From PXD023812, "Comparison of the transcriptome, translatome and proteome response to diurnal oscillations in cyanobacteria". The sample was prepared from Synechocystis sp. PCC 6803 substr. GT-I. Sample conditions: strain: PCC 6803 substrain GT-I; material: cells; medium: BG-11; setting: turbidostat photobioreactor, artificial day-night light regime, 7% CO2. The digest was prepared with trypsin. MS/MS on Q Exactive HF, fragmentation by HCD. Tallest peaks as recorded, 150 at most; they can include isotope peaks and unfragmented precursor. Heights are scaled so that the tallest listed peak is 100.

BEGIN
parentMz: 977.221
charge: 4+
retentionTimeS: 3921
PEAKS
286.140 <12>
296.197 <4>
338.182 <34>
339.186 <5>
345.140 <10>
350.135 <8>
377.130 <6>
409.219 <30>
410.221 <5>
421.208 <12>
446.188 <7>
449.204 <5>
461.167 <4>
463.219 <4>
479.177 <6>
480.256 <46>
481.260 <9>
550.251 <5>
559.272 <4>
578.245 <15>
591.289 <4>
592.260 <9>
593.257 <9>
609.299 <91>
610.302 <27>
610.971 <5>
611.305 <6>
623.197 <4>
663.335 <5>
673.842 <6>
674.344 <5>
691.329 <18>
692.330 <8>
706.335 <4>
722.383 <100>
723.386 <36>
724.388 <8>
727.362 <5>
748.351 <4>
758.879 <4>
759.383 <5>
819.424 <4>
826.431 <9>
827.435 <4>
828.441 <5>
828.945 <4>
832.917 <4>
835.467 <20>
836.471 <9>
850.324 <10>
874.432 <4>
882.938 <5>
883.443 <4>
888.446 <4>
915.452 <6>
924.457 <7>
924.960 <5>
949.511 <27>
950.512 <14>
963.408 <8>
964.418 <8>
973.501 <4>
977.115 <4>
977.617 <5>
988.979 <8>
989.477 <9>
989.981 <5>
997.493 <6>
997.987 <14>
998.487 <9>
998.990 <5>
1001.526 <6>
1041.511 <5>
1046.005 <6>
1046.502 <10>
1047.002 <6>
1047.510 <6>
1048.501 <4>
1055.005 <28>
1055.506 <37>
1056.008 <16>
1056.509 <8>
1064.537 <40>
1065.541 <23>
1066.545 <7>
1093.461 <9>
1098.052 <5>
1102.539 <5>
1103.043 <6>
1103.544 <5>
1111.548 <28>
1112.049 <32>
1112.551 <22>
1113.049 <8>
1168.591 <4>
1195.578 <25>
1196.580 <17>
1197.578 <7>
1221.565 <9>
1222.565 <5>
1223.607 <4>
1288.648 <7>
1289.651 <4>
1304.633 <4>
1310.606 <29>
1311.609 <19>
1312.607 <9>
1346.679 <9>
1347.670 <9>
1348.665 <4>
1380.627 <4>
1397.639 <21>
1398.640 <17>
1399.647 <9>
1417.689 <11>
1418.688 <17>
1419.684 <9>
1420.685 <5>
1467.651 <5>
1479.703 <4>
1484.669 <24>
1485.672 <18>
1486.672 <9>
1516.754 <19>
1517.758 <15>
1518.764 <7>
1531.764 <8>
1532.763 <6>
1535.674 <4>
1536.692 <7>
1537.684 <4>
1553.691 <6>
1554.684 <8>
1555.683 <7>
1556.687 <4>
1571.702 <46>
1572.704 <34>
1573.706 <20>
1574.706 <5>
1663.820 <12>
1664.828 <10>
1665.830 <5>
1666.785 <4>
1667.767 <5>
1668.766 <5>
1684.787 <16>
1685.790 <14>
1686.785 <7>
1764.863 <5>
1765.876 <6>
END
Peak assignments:
722.383  y6+
609.299  y5+
1571.702  y14+
480.256  y4+
1064.537  y9+
1055.506  b19++ iso1
723.386  y6+ iso1
338.182  y2+
1572.704  y14+ iso1
1112.049  b20++ iso1
409.219  y3+
1310.606  y11+
1111.548  b20++
1055.005  b19++
949.511  y8+
610.302  y5+ iso1
1195.578  y10+
1484.669  y13+
1065.541  y9+ iso1
1112.551  b20++ iso2
1397.639  y12+
835.467  y7+
1573.706  y14+ iso2
1516.754  b14+
1311.609  y11+ iso1
691.329  b6+
1485.672  y13+ iso1
1196.580  y10+ iso1
1418.688  b13+ iso1
1398.640  y12+ iso1
1056.008  b19++ iso2
1684.787  y15+
578.245  b5+
1517.758  b14+ iso1
997.987  b18++
1685.790  y15+ iso1
950.512  y8+ iso1
1663.820  b15+
421.208  a4+
286.140  b3+
1417.689  b13+
345.140  int. TEN
1664.828  b15+ iso1
1046.502  b19-H2O++ iso1
481.260  y4+ iso1
836.471  y7+ iso1
1399.647  y12+ iso2
1221.565  b11+
989.477  b18-H2O++ iso1
1093.461  b10+
998.487  b18++ iso1
1419.684  b13+ iso2
1312.607  y11+ iso2
1486.672  y13+ iso2
988.979  b18-H2O++
1554.684  y14-NH3+
350.135  int. EGY
724.388  y6+ iso2
692.330  b6+ iso1
1113.049  b20++ iso3
1056.509  b19++ iso3
924.457  b17-H2O++
1555.683  y14-NH3+ iso1
1066.545  y9+ iso2
1686.785  y15+ iso2
1197.578  y10+ iso2
446.188  int. TTEN
1518.764  b14+ iso2
611.305  y5+ iso2
479.177  int. EGYE
1047.510  b19-H2O++ iso3
377.130  int. SSSD
1103.043  b20-H2O++ iso1
1553.691  y14-H2O+
1047.002  b19-H2O++ iso2
1046.005  b19-H2O++
1765.876  b16+ iso1
1103.544  b20-H2O++ iso2
1667.767  y15-NH3+
998.990  b18++ iso2
663.335  a6+
1665.830  b15+ iso2
924.960  b17-H2O++ iso1
339.186  y2+ iso1
1222.565  b11+ iso1
882.938  b16++
1764.863  b16+
1102.539  b20-H2O++
1574.706  y14+ iso3
1420.685  b13+ iso3
449.204  b4+
759.383  b14++ iso1
410.221  y3+ iso1
989.981  b18-H2O++ iso2
1668.766  y15-NH3+ iso1
1467.651  y13-NH3+
550.251  a5+
591.289  y5-H2O+
1666.785  y15-H2O+
883.443  b16++ iso1
748.351  b7+
296.197  int. PVV
758.879  b14++
463.219  int. GYEI
1556.687  y14-NH3+ iso2
Proposed peptide: VEGYEIGSEEKPVVFTTENILSSSDMDNLIEAAYR, 99%
Mods: none
Formula: C170H265N41O62S
Calculated monoisotopic mass: 3904.8564 Da
Intensity explained: 86%
Backbone bonds with an ion: 27 of 34
Protein: Phycobilisome rod-core linker polypeptide CpcG (cpcG, P73093)
Taxon: Synechocystis sp.
Order not shown by the fragments: V1-G3, S8-E10, P12-V13, T17-E18, Y34-R35